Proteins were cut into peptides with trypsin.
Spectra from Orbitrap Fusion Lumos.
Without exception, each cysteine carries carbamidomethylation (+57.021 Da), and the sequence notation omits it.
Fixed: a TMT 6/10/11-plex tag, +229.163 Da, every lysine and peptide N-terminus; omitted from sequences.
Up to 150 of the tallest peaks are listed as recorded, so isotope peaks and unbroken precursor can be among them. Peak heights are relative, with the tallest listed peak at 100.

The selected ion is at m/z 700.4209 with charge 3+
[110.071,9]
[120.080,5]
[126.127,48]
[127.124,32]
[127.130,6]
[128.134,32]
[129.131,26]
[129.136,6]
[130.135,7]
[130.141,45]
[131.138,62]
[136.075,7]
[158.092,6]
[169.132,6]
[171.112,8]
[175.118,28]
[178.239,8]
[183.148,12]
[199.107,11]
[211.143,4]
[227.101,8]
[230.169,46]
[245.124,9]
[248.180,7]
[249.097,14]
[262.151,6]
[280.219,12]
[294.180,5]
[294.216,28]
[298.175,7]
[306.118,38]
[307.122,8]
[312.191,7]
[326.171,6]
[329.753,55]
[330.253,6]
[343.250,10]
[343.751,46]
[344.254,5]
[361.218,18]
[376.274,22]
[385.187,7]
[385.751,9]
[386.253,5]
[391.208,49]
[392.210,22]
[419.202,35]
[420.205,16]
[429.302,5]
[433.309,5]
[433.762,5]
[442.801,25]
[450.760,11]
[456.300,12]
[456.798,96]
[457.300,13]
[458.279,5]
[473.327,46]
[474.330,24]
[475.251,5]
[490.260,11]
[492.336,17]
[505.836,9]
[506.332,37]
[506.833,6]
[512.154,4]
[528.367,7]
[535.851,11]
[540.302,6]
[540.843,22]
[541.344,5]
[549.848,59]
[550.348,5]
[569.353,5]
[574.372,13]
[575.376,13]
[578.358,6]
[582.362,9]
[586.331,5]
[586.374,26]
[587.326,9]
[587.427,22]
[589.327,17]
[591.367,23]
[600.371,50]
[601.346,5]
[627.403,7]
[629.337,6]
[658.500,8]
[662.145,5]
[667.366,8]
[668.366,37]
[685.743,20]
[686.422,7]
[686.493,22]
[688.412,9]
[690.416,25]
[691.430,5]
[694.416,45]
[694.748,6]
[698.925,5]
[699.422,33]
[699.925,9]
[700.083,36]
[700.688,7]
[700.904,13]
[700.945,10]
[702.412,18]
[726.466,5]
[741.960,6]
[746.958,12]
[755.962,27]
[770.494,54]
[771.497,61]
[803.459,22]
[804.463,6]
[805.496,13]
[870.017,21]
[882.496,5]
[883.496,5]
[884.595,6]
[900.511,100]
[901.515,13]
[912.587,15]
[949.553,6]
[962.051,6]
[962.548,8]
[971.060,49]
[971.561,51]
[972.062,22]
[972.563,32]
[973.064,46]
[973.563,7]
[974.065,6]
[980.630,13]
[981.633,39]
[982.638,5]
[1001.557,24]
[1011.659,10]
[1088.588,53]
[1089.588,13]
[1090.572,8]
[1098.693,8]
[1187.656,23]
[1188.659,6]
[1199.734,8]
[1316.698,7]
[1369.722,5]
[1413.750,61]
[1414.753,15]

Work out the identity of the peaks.
tag reporter 126.127
tag reporter 127.124
tag reporter 127.130
tag reporter 128.134
tag reporter 129.131
tag reporter 129.136
tag reporter 130.135
tag reporter 130.141
tag reporter 131.138
y(1)-NH3 158.092
internal TP-CO 171.112
y(1) 175.118
internal TP 199.107
internal PQ(deam) 227.101
intact tag 230.169
y(2)-NH3 245.124
y(2) 262.151
internal PTL-H2O 294.180
b(1)++ 294.216
internal PTL 312.191
internal VPQ(deam) 326.171
b(2)++ 343.751
b(2)++ M+1 344.254
y(3) 361.218
y(8)++ 450.760
b(4)++ 456.798
b(4)++ M+1 457.300
y(4) 490.260
b(5)++ 506.332
b(5)++ M+1 506.833
internal PTLVE 540.302
b(6)-H2O++ 540.843
b(6)-H2O++ M+1 541.344
b(6)++ 549.848
b(6)++ M+1 550.348
b(1) 587.427
y(5) 589.327
b(7)-H2O++ 591.367
b(7)++ 600.371
a(2) 658.500
b(2) 686.493
b(9)-H2O++ 690.416
precursor-H2O+++ 694.416
precursor-H2O+++ M+1 694.748
y(6) 702.412
b(10)-H2O++ 746.958
b(10)++ 755.962
y(7) 803.459
y(7) M+1 804.463
b(11)++ 805.496
b(12)++ 870.017
y(8)-H2O 882.496
y(8)-H2O M+1 883.496
a(4) 884.595
y(8) 900.511
y(8) M+1 901.515
b(4) 912.587
y(9) 1001.557
b(5) 1011.659
y(10) 1088.588
y(10) M+1 1089.588
b(6) 1098.693
y(11) 1187.656
y(11) M+1 1188.659
b(7) 1199.734
y(12) 1316.698
y(13) 1413.750
y(13) M+1 1414.753

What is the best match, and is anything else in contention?
- KVPQ(deam)VSTPTLVEVSR - 99%

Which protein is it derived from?
Albumin (ALB, P49064), residues 438 to 452 (not unique: other genes encoding it, 2).

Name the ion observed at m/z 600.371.
That peak, m/z 600.371, is b(7)++: the first 7 residues (KVPQVST), charge 2+.